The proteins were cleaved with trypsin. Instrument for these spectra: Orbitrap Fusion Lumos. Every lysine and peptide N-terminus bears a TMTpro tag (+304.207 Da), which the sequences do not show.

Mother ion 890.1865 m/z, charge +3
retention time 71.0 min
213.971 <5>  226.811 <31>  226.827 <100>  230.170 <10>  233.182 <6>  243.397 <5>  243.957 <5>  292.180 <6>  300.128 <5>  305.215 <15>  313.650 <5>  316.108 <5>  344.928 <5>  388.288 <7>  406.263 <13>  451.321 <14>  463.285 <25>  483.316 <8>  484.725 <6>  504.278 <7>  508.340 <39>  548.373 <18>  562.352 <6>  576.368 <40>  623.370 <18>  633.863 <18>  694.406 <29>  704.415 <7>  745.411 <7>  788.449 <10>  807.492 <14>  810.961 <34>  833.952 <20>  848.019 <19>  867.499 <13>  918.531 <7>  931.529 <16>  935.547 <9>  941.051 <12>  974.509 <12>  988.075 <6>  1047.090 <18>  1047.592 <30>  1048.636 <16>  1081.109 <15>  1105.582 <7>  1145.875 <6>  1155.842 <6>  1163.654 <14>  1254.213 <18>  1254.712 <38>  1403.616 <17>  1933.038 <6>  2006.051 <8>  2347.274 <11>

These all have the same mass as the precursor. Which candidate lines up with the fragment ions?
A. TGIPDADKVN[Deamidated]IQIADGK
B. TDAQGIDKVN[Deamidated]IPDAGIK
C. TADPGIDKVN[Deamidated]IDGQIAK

Chosen: A (TGIPDADKVN[Deamidated]IQIADGK).

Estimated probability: 0.99
Peak identities:
| m/z | ion |
|---|---|
| 576.368 | b3 |
| 508.340 | y2 |
| 810.961 | b10^2 |
| 1047.592 | y14^2 M+1 |
| 694.406 | y4 |
| 463.285 | b2 |
| 848.019 | y10^2 |
| 623.370 | y3 |
| 1047.090 | y14^2 |
| 548.373 | a3 |
| 1048.636 | y7 |
| 931.529 | b12^2 |
| 1081.109 | b15^2 |
| 305.215 | tag ion |
| 807.492 | y5 |
| 451.321 | y1 |
| 1163.654 | y8 |
| 406.263 | b1 |
| 867.499 | b11^2 |
| 941.051 | y12^2 |
| 974.509 | b7 |
| 788.449 | b5 |
| 935.547 | y6 |
| 918.531 | y6-NH3 |
| 988.075 | b13^2 |